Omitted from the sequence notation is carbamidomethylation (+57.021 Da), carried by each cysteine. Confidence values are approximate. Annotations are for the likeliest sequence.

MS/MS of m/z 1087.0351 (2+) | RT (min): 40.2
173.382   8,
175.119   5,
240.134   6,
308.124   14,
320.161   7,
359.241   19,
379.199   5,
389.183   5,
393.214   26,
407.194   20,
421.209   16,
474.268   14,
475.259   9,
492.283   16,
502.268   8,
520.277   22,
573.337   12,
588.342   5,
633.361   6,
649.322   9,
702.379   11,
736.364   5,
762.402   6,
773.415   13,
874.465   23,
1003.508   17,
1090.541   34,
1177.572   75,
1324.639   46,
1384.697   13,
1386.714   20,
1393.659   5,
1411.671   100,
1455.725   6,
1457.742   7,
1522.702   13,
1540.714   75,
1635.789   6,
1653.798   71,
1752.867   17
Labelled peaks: y1 +R (175.119), y3 +AL (359.241), y4 +D (474.268), y5 +V (573.337), y6 +E (702.379), y7 +A (773.415), y8 +T (874.465), y9 +Q[+0.9840] (1003.508), y10 +S (1090.541), y11 +S (1177.572), y12 +F (1324.639), y13 +S (1411.671), y14 +E (1540.714), y15 +L (1653.798), y16 +V (1752.867), b4 (421.209), b5 +V (520.277), b6 +L (633.361), b7 +E (762.402), y13-H2O (1393.659), y14-H2O (1522.702), y15-H2O (1635.789), b3-H2O (240.134), b5-H2O (502.268), a4 (393.214), a5 (492.283), SGY internal (308.124), GYV internal (320.161), SGYV internal (407.194)
Possible identities:
  LSGYVLESFSSQ[+0.9840]TAEVDALR [near certain]
Molecular formula: C95H149N23O35 | Precursor mass error: -1.4 ppm | Explained intensity: 88% | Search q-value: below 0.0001 | From protein: Bacterial extracellular solute-binding protein (FEAC_02050, A0A0D8FX36) | Location: 276-295

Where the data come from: The sample comes from Ferrimicrobium acidiphilum DSM 19497. Conditions of this sample: strain: DSM 19497; material: cells. Protease used: trypsin. These are HCD spectra acquired on Orbitrap Fusion.